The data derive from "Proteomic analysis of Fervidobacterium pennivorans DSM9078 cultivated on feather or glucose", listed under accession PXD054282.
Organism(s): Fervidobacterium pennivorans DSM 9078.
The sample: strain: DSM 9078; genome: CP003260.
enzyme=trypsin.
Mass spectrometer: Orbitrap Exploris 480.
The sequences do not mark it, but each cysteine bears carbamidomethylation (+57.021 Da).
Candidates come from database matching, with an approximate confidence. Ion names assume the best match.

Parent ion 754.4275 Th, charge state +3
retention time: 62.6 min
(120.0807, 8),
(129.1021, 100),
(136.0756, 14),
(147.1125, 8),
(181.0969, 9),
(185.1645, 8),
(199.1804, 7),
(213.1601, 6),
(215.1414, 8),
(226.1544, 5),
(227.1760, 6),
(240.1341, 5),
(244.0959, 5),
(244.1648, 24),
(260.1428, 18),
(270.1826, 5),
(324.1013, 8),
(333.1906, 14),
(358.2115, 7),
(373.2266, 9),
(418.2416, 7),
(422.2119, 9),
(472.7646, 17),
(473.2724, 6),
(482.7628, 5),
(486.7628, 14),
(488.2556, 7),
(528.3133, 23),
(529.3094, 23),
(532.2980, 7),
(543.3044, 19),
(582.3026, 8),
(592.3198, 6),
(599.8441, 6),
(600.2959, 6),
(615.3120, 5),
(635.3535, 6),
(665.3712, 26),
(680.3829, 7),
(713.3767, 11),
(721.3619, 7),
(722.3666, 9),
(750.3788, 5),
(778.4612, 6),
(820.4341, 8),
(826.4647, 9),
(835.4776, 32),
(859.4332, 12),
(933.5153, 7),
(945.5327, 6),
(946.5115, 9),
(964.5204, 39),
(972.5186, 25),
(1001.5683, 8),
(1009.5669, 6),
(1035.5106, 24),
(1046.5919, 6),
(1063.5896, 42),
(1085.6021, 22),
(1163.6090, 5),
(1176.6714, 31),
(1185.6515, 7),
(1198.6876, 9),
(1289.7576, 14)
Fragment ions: 147.11 y1 +K, 244.16 y2 +P, 358.21 y3 +N, 528.31 y5 +GL, 665.37 y6 +H, 333.19 y6++, 778.46 y7 +I, 835.48 y8 +G, 418.24 y8++, 964.52 y9 +E, 482.76 y9++, 1063.59 y10 +V, 532.30 y10++, 1176.67 y11 +I, 1289.76 y12 +I, 1001.57 y18++, 260.14 b2 +MK, 373.23 b3 +I, 488.26 b4 +D, 859.43 b7 +KDQ, 972.52 b8 +I, 486.76 b8++, 1085.60 b9 +I, 543.30 b9++, 1198.69 b10 +I, 599.84 b10++, 1009.57 b18++, 129.10 y1-H2O, 226.15 y2-H2O, 946.51 y9-H2O, 185.16 internal IV-CO, 199.18 internal II-CO, 213.16 internal IV, 227.18 internal II, 422.21 internal HGLN
Suggested sequence: MKIDKDQIIIVEGIHGLNPK
Match probability: 0.99
Competing matches: none
Chemical formula: C101H173N27O29S
Precursor mass error: -0.3 ppm
Share of listed intensity explained: 70%
Backbone bonds with an ion: 15 of 19
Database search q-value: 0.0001
Protein: Uridine kinase (Ferpe_0373, H9UAH0)